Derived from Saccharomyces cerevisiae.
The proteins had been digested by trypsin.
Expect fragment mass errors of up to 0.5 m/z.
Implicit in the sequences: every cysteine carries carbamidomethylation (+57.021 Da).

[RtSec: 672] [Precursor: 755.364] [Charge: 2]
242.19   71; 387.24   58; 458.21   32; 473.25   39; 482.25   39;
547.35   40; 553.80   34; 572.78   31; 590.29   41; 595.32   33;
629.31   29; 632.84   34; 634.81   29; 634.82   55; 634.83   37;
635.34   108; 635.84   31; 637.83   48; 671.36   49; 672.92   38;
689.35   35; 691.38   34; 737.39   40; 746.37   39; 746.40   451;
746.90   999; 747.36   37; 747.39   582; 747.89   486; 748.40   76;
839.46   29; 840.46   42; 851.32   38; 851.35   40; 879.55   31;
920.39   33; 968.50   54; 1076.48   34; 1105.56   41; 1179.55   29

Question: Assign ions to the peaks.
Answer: b2 = 242.19, b3-H2O = 387.24, y5 = 547.35, y10 2+ = 634.82, b5 = 671.36, y11 2+ = 691.38, parent-H2O 2+ = 746.40, y7 = 839.46, y8 = 968.50, y9 = 1105.56, b9 = 1179.55

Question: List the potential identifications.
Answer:
  QLYHEYEESIAK | 0.99

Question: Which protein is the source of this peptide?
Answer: Farnesyl pyrophosphate synthase (ERG20, P08524), residues 309 to 320.

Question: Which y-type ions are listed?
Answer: y5, y7, y8, y9, y10 and y11.